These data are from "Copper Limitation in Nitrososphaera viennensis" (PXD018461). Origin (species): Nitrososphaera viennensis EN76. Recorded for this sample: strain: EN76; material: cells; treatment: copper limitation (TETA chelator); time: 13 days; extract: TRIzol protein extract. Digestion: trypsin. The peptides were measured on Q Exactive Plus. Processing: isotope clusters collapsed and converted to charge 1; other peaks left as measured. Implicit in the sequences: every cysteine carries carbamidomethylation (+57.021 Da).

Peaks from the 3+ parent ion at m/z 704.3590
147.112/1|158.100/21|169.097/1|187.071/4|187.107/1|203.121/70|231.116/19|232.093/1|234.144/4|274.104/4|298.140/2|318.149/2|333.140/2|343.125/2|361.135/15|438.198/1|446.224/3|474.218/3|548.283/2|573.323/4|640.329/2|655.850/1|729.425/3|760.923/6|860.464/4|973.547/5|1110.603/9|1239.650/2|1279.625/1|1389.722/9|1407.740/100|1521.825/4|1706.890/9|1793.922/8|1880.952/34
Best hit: MVSSGEIPAEHLMRPEISK (0.99)
Formula: C90H151N25O29S2
Monoisotopic mass: 2110.0551 Da
Precursor error: +0.0 ppm
Share of listed intensity explained: 89%
Protein match: Sulfate adenylyltransferase (sat, A0A060HJQ1)
Position in protein: 344-362
Taxon: Nitrososphaera viennensis
Measured neutral mass: 2110.055 Da
Stretches of unproven order: M1-V2, G5-E6, P15-I17
Identified fragments:
- y_1, 147.112
- internal-PA, 169.097
- internal-GE, 187.071
- internal-VS, 187.107
- a_2, 203.121
- b_2, 231.116
- internal-SSG, 232.093
- y_2, 234.144
- internal-SGE, 274.104
- internal-PAE, 298.140
- b_3, 318.149
- internal-SSGE, 361.135
- internal-PAEHL, 548.283
- y_5, 573.323
- y_11++, 655.850
- y_6, 729.425
- y_13++, 760.923
- y_7, 860.464
- y_8, 973.547
- y_9, 1110.603
- y_10, 1239.650
- y_12-H2O, 1389.722
- y_12, 1407.740
- y_15, 1706.890
- y_16, 1793.922
- y_17, 1880.952